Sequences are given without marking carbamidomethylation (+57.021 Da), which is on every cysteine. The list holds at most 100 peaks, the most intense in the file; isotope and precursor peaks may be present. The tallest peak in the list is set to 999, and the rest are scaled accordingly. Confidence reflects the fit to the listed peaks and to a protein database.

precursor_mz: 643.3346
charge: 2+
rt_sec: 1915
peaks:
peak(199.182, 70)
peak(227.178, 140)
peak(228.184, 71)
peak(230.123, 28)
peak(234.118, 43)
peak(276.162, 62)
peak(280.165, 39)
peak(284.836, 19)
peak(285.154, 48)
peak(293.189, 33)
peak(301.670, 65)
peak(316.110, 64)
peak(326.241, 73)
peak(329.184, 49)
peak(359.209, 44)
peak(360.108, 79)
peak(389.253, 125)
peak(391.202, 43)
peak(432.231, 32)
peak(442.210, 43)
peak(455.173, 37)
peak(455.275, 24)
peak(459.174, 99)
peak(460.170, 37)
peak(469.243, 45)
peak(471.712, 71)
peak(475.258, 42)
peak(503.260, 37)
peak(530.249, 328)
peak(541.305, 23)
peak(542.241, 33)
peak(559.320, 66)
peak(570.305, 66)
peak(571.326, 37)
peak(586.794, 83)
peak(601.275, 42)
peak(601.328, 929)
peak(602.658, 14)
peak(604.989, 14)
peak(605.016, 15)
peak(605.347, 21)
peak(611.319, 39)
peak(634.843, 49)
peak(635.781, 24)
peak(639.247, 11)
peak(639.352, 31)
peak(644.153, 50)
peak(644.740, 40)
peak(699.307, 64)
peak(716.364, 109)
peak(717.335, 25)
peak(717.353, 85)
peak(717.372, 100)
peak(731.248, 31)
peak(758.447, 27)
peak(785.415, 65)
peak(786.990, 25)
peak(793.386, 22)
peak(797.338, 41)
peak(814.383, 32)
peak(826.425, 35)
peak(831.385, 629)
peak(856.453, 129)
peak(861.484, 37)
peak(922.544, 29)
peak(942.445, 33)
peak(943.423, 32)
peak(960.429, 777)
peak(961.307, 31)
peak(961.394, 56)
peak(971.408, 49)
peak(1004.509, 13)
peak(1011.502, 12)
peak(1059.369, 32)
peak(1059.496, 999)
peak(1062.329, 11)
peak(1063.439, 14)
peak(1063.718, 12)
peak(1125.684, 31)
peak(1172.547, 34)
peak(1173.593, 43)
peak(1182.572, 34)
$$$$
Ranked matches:
1) LLVEDDPDLTR [0.99]
Mods: none
Elemental formula: C55H92N14O21
Calculated monoisotopic mass: 1284.6561 Da
Error: -1.2 ppm
Organism: Caulobacter vibrioides
Observed mass: 1284.655 Da
Order not shown by the fragments: P7-D8, T10-R11
Fragment matches:
276.162 y2+
389.253 y3+
601.328 y5+
716.364 y6+
831.385 y7+
960.429 y8+
1059.496 y9+
530.249 y9++
586.794 y10++
227.178 b2+
326.241 b3+
570.305 b5+
471.712 y8-H2O++
199.182 a2+
459.174 internal VEDD
717.372 y6+ isotope

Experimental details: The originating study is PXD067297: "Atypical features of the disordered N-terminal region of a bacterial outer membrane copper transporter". Biological source: Caulobacter vibrioides NA1000. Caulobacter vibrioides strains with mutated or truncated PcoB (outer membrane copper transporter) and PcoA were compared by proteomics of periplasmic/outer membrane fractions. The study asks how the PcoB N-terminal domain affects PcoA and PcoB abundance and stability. Sample details: strain: NA1000; medium: PYE. The proteins had been digested by trypsin. Instrument of acquisition: timsTOF Pro.